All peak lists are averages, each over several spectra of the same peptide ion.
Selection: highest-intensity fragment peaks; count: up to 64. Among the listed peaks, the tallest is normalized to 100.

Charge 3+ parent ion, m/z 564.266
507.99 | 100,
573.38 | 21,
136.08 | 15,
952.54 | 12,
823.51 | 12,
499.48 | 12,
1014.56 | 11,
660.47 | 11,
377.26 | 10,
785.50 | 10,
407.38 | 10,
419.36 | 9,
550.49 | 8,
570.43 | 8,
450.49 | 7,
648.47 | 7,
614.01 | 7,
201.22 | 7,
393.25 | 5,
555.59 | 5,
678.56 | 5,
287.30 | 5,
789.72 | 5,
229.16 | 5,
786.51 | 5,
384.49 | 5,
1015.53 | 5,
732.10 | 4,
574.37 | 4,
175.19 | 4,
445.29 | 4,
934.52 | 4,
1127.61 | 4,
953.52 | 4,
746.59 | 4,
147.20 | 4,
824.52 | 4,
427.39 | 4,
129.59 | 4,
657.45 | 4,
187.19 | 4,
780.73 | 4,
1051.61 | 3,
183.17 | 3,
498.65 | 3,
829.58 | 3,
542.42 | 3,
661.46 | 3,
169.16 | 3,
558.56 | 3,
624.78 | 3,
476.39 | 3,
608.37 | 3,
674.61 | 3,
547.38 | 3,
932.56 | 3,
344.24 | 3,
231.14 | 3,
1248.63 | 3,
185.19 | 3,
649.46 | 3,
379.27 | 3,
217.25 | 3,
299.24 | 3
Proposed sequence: IDDVDNSFHTQPFR (0.90)
Modifications: none | Molecular formula: C74H107N21O25 | Matched intensity: 17% | Cleavages seen: 10 of 13
Peak assignments:
785.50  y6
419.36  y3
648.47  y5
201.22  a2
789.72  y13++
229.16  b2
786.51  y6 M+1
732.10  y12++
175.19  y1
624.78  y10++
674.61  y11++
547.38  y4
932.56  y7
344.24  b3
1248.63  y10
649.46  y5 M+1

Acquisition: This sample is of Zea mays origin. The spectra were recorded with HCD fragmentation. Fragment tolerance: 0.5 m/z.